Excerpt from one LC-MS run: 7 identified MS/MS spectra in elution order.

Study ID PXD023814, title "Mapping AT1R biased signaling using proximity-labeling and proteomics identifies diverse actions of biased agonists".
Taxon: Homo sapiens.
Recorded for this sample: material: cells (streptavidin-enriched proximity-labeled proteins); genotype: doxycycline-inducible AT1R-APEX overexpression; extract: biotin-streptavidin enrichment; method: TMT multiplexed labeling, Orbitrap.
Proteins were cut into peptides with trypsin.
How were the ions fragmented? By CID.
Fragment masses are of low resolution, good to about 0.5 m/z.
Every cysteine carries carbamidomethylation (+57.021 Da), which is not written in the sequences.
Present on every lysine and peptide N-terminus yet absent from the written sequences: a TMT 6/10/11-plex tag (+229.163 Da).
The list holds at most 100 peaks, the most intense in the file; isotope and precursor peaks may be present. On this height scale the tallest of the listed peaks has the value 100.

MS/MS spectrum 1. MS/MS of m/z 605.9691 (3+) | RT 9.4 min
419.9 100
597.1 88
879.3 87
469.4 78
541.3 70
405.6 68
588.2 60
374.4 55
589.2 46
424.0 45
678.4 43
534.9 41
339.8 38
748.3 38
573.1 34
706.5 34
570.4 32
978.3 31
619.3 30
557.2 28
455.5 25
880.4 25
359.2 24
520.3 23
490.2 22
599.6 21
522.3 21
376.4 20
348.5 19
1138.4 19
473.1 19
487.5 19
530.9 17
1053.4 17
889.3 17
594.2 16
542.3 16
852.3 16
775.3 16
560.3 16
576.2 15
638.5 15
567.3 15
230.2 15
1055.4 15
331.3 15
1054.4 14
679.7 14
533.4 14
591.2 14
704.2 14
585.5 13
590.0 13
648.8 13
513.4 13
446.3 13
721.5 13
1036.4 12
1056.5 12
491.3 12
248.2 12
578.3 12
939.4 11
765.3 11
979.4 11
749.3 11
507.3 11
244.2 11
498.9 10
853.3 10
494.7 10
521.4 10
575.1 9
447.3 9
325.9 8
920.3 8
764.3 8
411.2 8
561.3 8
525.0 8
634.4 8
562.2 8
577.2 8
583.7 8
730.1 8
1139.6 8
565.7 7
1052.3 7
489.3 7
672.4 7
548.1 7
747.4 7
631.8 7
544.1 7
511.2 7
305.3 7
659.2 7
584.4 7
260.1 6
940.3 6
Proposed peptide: TPLHCVMEVDTER
Assignment confidence: 0.99
Marked peaks:
mz,ion
520.3,y4
619.3,y5
748.3,y6
374.4,y6^2
879.3,y7
978.3,y8
1138.4,y9
638.5,y10^2
541.3,b3
678.4,b4
339.8,b4^2
419.9,b5^2
469.4,b6^2
534.9,b7^2
648.8,b9^2
706.5,b10^2
513.4,a3
521.4,y4 M+1
542.3,b3 M+1
749.3,y6 M+1
880.4,y7 M+1
979.4,y8 M+1
1139.6,y9 M+1

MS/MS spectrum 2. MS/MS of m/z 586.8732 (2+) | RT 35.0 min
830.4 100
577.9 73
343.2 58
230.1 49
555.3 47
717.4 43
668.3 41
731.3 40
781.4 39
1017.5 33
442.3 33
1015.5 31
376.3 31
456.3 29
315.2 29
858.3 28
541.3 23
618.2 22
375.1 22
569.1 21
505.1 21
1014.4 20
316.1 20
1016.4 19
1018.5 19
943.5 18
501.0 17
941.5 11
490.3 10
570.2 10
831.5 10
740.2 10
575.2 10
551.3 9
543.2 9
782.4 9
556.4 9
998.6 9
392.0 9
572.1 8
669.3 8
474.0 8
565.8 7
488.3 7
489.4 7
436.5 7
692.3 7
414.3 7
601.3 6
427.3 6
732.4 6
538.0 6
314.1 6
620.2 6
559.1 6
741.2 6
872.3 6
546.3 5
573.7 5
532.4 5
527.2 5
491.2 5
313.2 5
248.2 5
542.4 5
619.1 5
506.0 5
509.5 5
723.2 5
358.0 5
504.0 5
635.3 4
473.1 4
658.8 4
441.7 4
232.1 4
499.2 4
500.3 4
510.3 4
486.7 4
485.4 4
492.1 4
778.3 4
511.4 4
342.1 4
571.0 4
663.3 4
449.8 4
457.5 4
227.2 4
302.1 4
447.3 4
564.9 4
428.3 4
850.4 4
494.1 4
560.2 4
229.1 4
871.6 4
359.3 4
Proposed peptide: IVILLCGR
Assignment confidence: 0.99
Marked peaks:
mz,ion
232.1,y2
392.0,y3
505.1,y4
618.2,y5
731.3,y6
830.4,y7
343.2,b1
442.3,b2
555.3,b3
668.3,b4
781.4,b5
941.5,b6
998.6,b7
315.2,a1
414.3,a2
577.9,p-18^2
506.0,y4 M+1
556.4,b3 M+1
619.1,y5 M+1
669.3,b4 M+1
732.4,y6 M+1
782.4,b5 M+1
831.5,y7 M+1

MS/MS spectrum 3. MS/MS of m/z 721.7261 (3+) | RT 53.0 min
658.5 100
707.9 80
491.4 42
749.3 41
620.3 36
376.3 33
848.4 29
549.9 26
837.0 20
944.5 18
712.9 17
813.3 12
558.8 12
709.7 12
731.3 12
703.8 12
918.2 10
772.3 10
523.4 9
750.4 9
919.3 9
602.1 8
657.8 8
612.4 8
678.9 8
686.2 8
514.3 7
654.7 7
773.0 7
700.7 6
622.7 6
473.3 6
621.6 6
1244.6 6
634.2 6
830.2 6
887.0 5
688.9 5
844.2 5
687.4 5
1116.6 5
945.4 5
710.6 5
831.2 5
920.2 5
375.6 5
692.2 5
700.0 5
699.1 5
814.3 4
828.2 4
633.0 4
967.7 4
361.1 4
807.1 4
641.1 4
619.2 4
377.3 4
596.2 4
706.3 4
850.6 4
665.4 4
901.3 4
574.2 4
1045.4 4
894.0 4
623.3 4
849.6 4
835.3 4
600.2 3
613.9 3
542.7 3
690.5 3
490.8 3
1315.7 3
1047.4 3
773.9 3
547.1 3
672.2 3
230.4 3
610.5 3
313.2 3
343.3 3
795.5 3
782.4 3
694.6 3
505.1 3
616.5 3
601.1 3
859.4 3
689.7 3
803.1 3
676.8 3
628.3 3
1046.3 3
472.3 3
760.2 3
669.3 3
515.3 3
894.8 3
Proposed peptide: IEEVLMTAQAVEEDK
Assignment confidence: 0.99
Marked peaks:
mz,ion
376.3,y1
491.4,y2
620.3,y3
749.3,y4
848.4,y5
1047.4,y7
343.3,b1
472.3,b2
813.3,b5
944.5,b6
1045.4,b7
523.4,b7^2
1116.6,b8
558.8,b8^2
1244.6,b9
1315.7,b10
658.5,b10^2
707.9,b11^2
772.3,b12^2
837.0,b13^2
731.3,y4-18
795.5,b5-18
549.9,b8-18^2
602.1,y3-18 or y9-17^2
377.3,y1 M+1
750.4,y4 M+1
814.3,b5 M+1
945.4,b6 M+1
1046.3,b7 M+1

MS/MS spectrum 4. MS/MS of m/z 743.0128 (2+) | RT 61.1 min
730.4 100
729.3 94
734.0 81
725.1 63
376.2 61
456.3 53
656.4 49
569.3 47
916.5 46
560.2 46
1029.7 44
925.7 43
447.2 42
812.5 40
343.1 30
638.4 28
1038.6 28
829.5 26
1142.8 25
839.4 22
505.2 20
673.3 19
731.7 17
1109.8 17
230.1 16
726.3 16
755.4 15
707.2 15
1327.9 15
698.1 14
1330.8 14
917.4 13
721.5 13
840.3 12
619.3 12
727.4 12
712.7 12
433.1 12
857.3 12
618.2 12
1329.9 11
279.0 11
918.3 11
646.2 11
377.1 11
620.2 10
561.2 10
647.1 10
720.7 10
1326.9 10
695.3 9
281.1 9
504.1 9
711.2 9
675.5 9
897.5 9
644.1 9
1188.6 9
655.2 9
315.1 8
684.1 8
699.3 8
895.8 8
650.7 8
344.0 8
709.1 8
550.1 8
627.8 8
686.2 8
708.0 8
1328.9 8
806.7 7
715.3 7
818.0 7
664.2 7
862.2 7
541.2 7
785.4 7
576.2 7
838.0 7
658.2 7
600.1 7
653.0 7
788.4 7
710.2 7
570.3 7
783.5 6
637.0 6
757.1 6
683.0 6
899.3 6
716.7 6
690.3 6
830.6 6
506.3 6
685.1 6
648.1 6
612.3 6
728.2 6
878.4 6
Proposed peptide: LLLSVGILAK
Assignment confidence: 0.99
Marked peaks:
mz,ion
376.2,y1
447.2,y2
560.2,y3
673.3,y4
730.4,y5
829.5,y6
916.5,y7
1029.7,y8
1142.8,y9
343.1,b1
456.3,b2
569.3,b3
656.4,b4
755.4,b5
812.5,b6
925.7,b7
1038.6,b8
1109.8,b9
638.4,b4-18
315.1,a1
734.0,p-18^2
377.1,y1 M+1
561.2,y3 M+1
570.3,b3 M+1
830.6,y6 M+1
917.4,y7 M+1

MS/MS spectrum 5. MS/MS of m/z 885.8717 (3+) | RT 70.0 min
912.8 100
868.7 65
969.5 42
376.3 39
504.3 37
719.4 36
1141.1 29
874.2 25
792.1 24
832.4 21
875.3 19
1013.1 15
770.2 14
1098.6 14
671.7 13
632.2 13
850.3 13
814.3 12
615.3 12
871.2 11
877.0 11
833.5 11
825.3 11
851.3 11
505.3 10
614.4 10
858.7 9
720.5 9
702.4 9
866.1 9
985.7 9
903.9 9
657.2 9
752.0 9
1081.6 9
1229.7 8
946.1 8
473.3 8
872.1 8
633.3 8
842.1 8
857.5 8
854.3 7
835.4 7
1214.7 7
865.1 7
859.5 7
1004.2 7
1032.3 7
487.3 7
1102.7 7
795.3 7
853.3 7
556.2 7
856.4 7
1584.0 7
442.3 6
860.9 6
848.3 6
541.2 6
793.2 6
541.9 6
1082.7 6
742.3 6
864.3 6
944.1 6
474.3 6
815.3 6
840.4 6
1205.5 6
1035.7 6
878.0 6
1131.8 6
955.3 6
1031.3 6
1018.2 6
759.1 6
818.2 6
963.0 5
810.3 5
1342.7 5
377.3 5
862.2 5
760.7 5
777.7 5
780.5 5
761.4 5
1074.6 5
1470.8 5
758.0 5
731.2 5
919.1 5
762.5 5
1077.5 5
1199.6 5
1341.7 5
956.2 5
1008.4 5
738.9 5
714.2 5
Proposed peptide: LLQQQQLFLQLQILSQQK
Assignment confidence: 0.99
Marked peaks:
mz,ion
376.3,y1
504.3,y2
632.2,y3
719.4,y4
832.4,y5
473.3,y6^2
840.4,b5
1081.6,b7
1341.7,b9
671.7,b9^2
792.1,b11^2
912.8,b13^2
969.5,b14^2
1013.1,b15^2
1141.1,b17^2
487.3,y2-17
614.4,y3-18
615.3,y3-17
702.4,y4-17
814.3,y5-18
377.3,y1 M+1
505.3,y2 M+1
720.5,y4 M+1
815.3,y5-18 M+1
833.5,y5 M+1
1082.7,b7 M+1

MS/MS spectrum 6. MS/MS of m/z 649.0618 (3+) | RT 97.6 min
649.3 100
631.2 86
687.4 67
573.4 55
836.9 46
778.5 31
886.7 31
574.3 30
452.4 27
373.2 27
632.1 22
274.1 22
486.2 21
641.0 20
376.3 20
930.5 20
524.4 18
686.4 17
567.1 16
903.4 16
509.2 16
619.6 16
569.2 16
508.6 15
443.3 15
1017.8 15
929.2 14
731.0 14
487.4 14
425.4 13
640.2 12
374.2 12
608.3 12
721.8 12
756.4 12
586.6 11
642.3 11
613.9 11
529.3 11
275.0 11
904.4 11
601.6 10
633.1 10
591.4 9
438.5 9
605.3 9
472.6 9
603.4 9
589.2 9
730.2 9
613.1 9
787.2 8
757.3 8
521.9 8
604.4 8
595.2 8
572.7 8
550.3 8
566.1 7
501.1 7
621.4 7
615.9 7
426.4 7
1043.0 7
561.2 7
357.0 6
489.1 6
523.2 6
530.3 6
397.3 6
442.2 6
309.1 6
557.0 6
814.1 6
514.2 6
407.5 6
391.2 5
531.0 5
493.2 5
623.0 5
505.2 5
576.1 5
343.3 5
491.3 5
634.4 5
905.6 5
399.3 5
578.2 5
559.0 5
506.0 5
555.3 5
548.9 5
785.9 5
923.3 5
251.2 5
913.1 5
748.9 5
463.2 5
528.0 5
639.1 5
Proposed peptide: ISVINFLDQLSLVVR
Assignment confidence: 0.99
Marked peaks:
mz,ion
274.1,y2
373.2,y3
486.2,y4
573.4,y5
686.4,y6
521.9,y9^2
595.2,y10^2
343.3,b1
529.3,b3
642.3,b4
756.4,b5
903.4,b6
452.4,b6^2
509.2,b7^2
687.4,b10^2
787.2,b12^2
836.9,b13^2
555.3,y5-18
621.4,b9-18^2
904.4,b6 M+1

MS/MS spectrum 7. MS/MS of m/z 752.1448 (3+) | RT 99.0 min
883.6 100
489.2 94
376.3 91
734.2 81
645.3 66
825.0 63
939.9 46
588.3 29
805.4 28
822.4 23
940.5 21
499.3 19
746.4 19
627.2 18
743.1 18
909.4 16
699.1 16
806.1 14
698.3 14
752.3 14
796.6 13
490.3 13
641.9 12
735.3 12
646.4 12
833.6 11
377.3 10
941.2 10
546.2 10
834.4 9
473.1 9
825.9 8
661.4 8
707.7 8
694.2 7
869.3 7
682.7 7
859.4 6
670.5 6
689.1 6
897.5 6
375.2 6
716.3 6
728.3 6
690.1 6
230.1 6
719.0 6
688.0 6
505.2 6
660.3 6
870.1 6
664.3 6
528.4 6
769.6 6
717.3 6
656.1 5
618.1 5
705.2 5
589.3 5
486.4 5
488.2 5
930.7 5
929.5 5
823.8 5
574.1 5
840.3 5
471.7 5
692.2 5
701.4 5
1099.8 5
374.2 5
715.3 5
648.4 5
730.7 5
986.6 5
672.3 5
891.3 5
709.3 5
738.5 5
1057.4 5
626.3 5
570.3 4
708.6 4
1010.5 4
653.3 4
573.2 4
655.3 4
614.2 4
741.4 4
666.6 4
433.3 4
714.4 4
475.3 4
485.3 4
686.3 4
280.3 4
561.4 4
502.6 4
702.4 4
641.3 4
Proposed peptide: VGLPLLSPEFLLTGVLK
Assignment confidence: 0.99
Marked peaks:
mz,ion
376.3,y1
489.2,y2
588.3,y3
645.3,y4
746.4,y5
859.4,y6
499.3,b3
822.4,b6
909.4,b7
641.9,b10^2
698.3,b11^2
805.4,b13^2
883.6,b15^2
939.9,b16^2
570.3,y3-18
796.6,b13-18^2
825.0,b14-18^2
377.3,y1 M+1
490.3,y2 M+1
589.3,y3 M+1
646.4,y4 M+1